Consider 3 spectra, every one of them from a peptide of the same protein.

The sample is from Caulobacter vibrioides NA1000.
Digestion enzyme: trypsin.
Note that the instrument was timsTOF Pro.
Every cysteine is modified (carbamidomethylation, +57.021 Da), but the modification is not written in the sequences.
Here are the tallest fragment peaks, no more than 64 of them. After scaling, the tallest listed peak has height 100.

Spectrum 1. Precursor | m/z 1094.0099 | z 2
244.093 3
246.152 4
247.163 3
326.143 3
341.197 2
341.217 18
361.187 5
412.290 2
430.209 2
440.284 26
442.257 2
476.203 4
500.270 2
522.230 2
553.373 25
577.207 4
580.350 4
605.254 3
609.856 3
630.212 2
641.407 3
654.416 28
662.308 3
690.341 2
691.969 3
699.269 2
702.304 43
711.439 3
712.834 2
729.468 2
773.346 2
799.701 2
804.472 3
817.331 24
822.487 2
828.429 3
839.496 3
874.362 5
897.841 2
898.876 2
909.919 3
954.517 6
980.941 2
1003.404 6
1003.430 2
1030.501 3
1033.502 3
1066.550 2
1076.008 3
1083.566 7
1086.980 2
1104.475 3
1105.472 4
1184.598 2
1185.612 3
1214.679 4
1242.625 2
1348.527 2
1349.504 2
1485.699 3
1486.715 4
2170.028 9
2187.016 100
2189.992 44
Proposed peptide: GAVLVITGQDETWDPEDDAR
Probability: 0.99
Fragment ions:
244.093 3 "internal QD"
246.152 4 "y2"
247.163 3 "unknown"
326.143 3 "unknown"
341.197 2 "unknown"
341.217 18 "b4"
361.187 5 "y3"
412.290 2 "a5"
430.209 2 "unknown"
440.284 26 "b5"
442.257 2 "unknown"
476.203 4 "y4"
500.270 2 "unknown"
522.230 2 "unknown"
553.373 25 "b6"
577.207 4 "unknown"
580.350 4 "unknown"
605.254 3 "y5"
609.856 3 "unknown"
630.212 2 "unknown"
641.407 3 "unknown"
654.416 28 "b7"
662.308 3 "unknown"
690.341 2 "unknown"
691.969 3 "unknown"
699.269 2 "unknown"
702.304 43 "y6"
711.439 3 "b8"
712.834 2 "unknown"
729.468 2 "unknown"
773.346 2 "unknown"
799.701 2 "unknown"
804.472 3 "unknown"
817.331 24 "y7"
822.487 2 "b9-NH3"
828.429 3 "unknown"
839.496 3 "b9"
874.362 5 "y15++"
897.841 2 "unknown"
898.876 2 "unknown"
909.919 3 "unknown"
954.517 6 "b10"
980.941 2 "unknown"
1003.404 6 "y8"
1003.430 2 "unknown"
1030.501 3 "unknown"
1033.502 3 "unknown"
1066.550 2 "b11-NH3"
1076.008 3 "unknown"
1083.566 7 "b11"
1086.980 2 "unknown"
1104.475 3 "y9"
1105.472 4 "y9 iso1"
1184.598 2 "b12"
1185.612 3 "unknown"
1214.679 4 "unknown"
1242.625 2 "unknown"
1348.527 2 "y11"
1349.504 2 "unknown"
1485.699 3 "b14"
1486.715 4 "unknown"
2170.028 9 "unknown"
2187.016 100 "precursor"
2189.992 44 "unknown"

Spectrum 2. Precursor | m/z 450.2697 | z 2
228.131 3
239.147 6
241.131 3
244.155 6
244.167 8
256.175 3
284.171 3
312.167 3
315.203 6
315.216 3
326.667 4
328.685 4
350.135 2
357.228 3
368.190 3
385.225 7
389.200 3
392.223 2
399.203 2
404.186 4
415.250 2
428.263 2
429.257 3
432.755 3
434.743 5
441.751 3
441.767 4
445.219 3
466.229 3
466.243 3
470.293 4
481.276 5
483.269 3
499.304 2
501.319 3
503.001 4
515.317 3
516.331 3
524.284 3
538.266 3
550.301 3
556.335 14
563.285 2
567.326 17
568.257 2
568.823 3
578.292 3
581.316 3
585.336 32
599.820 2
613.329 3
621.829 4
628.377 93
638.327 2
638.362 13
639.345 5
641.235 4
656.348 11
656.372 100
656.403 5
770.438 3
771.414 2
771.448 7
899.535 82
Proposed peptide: VRELSAPK
Probability: 0.90
Fragment ions:
228.131 3 "unknown"
239.147 6 "b2-NH3"
241.131 3 "unknown"
244.155 6 "unknown"
244.167 8 "y2"
256.175 3 "b2"
284.171 3 "b5-H2O++"
312.167 3 "unknown"
315.203 6 "y3"
315.216 3 "unknown"
326.667 4 "unknown"
328.685 4 "b6++"
350.135 2 "unknown"
357.228 3 "a3"
368.190 3 "b3-NH3"
385.225 7 "b3"
389.200 3 "unknown"
392.223 2 "y7-NH3++"
399.203 2 "unknown"
404.186 4 "unknown"
415.250 2 "unknown"
428.263 2 "unknown"
429.257 3 "unknown"
432.755 3 "unknown"
434.743 5 "unknown"
441.751 3 "precursor-NH3++"
441.767 4 "unknown"
445.219 3 "unknown"
466.229 3 "unknown"
466.243 3 "unknown"
470.293 4 "unknown"
481.276 5 "b4-NH3"
483.269 3 "unknown"
499.304 2 "unknown"
501.319 3 "unknown"
503.001 4 "unknown"
515.317 3 "y5"
516.331 3 "unknown"
524.284 3 "unknown"
538.266 3 "unknown"
550.301 3 "unknown"
556.335 14 "unknown"
563.285 2 "unknown"
567.326 17 "b5-H2O"
568.257 2 "unknown"
568.823 3 "unknown"
578.292 3 "unknown"
581.316 3 "unknown"
585.336 32 "b5"
599.820 2 "unknown"
613.329 3 "unknown"
621.829 4 "unknown"
628.377 93 "a6"
638.327 2 "unknown"
638.362 13 "b6-H2O"
639.345 5 "b6-NH3"
641.235 4 "unknown"
656.348 11 "unknown"
656.372 100 "b6"
656.403 5 "unknown"
770.438 3 "unknown"
771.414 2 "unknown"
771.448 7 "unknown"
899.535 82 "precursor"

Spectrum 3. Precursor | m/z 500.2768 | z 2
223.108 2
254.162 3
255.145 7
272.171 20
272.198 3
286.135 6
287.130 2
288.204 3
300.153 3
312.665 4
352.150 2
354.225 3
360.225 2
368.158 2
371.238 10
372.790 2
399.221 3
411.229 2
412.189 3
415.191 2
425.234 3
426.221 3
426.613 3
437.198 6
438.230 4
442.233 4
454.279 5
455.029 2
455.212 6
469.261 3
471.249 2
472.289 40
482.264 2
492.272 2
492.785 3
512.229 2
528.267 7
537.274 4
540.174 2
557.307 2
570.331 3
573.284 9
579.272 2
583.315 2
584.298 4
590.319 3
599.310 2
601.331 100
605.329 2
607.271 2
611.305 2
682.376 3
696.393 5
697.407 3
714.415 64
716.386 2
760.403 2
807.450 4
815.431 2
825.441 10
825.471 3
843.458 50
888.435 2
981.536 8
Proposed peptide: GVEIETVPR
Probability: 0.99
Fragment ions:
223.108 2 "unknown"
254.162 3 "y2-H2O"
255.145 7 "y2-NH3"
272.171 20 "y2"
272.198 3 "unknown"
286.135 6 "b3"
287.130 2 "unknown"
288.204 3 "unknown"
300.153 3 "unknown"
312.665 4 "unknown"
352.150 2 "unknown"
354.225 3 "unknown"
360.225 2 "unknown"
368.158 2 "unknown"
371.238 10 "y3"
372.790 2 "unknown"
399.221 3 "b4"
411.229 2 "unknown"
412.189 3 "unknown"
415.191 2 "unknown"
425.234 3 "unknown"
426.221 3 "unknown"
426.613 3 "unknown"
437.198 6 "unknown"
438.230 4 "unknown"
442.233 4 "unknown"
454.279 5 "y4-H2O"
455.029 2 "unknown"
455.212 6 "unknown"
469.261 3 "unknown"
471.249 2 "internal VEIE"
472.289 40 "y4"
482.264 2 "unknown"
492.272 2 "unknown"
492.785 3 "unknown"
512.229 2 "unknown"
528.267 7 "b5"
537.274 4 "unknown"
540.174 2 "unknown"
557.307 2 "unknown"
570.331 3 "unknown"
573.284 9 "unknown"
579.272 2 "unknown"
583.315 2 "y5-H2O"
584.298 4 "y5-NH3"
590.319 3 "unknown"
599.310 2 "unknown"
601.331 100 "y5"
605.329 2 "unknown"
607.271 2 "unknown"
611.305 2 "b6-H2O"
682.376 3 "unknown"
696.393 5 "y6-H2O"
697.407 3 "unknown"
714.415 64 "y6"
716.386 2 "unknown"
760.403 2 "unknown"
807.450 4 "unknown"
815.431 2 "unknown"
825.441 10 "b8"
825.471 3 "unknown"
843.458 50 "y7"
888.435 2 "unknown"
981.536 8 "unknown"

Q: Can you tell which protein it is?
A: Lipoprotein (CCNA_03168, A0A0H3CE45).

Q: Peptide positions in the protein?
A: GVEIETVPR (145-153), GAVLVITGQDETWDPEDDAR (158-177), VRELSAPK (249-256).

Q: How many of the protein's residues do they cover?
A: 37 of 283 residues; coverage 13%.